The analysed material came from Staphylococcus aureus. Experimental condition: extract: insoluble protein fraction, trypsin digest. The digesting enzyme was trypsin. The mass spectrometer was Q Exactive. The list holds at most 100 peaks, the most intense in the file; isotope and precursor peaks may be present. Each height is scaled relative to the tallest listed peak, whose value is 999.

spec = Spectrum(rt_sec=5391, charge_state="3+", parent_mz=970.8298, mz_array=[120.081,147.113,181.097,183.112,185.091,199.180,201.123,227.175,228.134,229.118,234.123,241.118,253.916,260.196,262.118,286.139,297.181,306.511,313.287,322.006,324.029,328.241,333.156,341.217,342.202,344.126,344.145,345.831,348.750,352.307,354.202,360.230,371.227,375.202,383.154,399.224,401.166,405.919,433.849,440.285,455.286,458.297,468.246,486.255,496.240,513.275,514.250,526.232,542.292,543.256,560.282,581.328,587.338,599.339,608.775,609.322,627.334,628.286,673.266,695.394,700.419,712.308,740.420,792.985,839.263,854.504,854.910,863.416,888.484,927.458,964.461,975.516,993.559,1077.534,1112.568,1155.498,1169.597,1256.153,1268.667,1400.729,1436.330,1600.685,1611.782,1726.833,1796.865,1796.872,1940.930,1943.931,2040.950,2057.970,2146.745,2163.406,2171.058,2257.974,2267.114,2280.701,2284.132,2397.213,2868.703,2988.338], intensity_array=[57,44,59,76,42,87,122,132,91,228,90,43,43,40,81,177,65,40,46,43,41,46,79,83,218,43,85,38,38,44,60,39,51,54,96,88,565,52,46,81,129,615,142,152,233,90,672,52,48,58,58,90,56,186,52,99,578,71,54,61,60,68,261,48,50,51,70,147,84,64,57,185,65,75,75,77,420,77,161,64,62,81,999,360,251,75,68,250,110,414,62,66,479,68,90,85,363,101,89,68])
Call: GDLDLIILNFANPDMVGHSGMLEPTIK
Conf.: 99%
Modifications: none; Elemental formula: C129H208N32O40S2; Monoisotopic mass: 2909.4667 Da; Matched intensity: 73%; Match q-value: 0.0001; Observed mass: 2909.468 Da; Order taken from the database: G1-L3, P13-M15, G20-M21, P24-T25
Peaks accounted for:
1611.78 y_15
514.25 b_5
458.30 y_4
627.33 b_6
401.17 b_4
2171.06 y_20
1169.60 y_11
2057.97 y_19
2284.13 y_21
740.42 b_7
1796.87 y_17
1943.93 y_18
496.24 b_5-H2O
229.12 internal DL
342.20 y_6-NH3++
599.34 a_6
975.52 y_9
286.14 b_3
1268.67 y_12
486.26 a_5
863.42 y_16++
227.18 internal LI
455.29 internal LDLI
201.12 internal DL-CO
2040.95 y_19-NH3
2397.21 y_22
609.32 b_6-H2O
383.15 b_4-H2O
228.13 internal LN
2267.11 y_21-NH3
234.12 internal NF-CO
199.18 internal LI-CO
344.15 internal DLD
888.48 y_8
341.22 internal ILN
440.29 y_4-H2O
262.12 internal NF
333.16 internal NFA
1112.57 y_10
854.91 y_16-NH3++
700.42 y_6
120.08 imm. F
587.34 y_5
375.20 internal LNF
147.11 y_1
344.13 internal PDM
260.20 y_2